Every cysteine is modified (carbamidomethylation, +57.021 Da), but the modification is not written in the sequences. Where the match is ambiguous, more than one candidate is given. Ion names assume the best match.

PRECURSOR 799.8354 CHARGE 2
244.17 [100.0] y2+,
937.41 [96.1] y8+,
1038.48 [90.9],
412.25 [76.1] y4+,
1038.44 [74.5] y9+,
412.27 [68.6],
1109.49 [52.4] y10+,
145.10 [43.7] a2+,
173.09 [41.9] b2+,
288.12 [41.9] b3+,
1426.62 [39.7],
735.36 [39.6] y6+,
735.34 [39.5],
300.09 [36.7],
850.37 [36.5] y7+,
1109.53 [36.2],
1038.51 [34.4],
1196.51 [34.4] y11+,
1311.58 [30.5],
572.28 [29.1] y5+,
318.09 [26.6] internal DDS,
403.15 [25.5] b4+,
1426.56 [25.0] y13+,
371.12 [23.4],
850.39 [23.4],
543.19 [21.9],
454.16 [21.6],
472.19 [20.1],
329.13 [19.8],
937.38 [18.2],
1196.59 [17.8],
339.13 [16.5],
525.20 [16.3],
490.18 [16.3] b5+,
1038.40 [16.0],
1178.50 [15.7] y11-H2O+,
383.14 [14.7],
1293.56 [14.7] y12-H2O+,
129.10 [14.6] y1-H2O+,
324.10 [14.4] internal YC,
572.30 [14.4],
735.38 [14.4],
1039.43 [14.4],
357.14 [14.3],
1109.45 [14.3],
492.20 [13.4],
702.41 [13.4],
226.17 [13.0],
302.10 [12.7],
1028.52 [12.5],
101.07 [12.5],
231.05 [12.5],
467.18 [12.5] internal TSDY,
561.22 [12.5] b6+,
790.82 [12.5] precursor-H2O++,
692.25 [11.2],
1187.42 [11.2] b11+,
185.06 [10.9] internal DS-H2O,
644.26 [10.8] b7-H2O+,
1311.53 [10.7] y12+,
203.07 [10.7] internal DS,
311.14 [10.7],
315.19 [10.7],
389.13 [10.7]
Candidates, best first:
1. TADDSATSDYCPAPK: 0.99
Modified residues: only the fixed ones; Molecular formula: C65H99N17O28S; Calculated monoisotopic mass: 1597.6566 Da; Explained intensity: 53%; Bond coverage: 11 of 14; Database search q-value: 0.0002; Protein: DNA (cytosine-5)-methyltransferase 3B (DNMT3B, Q9UBC3); Location: 383-397; Organism: Homo sapiens; Neutral mass: 1597.656 Da; Stretches of unproven order: T1-A2, P12-A13, P14-K15

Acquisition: The sample was obtained from Homo sapiens. Sample details: material: induced pluripotent stem cells; strain: 32R1-P32. The peptides result from digestion with trypsin. What were the spectra measured on? TripleTOF 5600.